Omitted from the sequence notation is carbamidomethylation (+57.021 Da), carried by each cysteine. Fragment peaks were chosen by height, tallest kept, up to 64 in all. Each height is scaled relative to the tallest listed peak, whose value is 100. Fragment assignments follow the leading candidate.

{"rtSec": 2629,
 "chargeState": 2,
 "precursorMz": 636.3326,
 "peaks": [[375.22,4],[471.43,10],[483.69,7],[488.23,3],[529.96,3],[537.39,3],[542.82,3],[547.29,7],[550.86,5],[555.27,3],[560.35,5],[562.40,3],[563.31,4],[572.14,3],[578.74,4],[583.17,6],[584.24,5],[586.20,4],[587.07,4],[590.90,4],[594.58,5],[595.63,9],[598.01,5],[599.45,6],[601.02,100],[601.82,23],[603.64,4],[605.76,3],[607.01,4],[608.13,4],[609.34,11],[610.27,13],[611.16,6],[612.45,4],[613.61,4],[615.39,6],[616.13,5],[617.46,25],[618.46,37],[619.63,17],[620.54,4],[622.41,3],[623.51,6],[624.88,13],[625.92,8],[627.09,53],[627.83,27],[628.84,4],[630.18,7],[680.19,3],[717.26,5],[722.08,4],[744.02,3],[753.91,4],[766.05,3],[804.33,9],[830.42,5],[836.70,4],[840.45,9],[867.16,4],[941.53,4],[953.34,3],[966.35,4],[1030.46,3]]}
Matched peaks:
375.22 y(3)
471.43 y(9)-H2O 2+ or y(4)-NH3
488.23 y(4)
627.09 precursor-H2O 2+
830.42 y(8)
941.53 y(9)-H2O
1030.46 y(10)
Matches: {"QLAEAEAALEAR": "95%"}
Mass error: -0.9 ppm | Matched intensity: 14% | Precursor neutral mass: 1270.651 Da

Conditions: Protein cleavage by trypsin. Ion dissociation was performed by CID. Fragment tolerance: 0.5 m/z.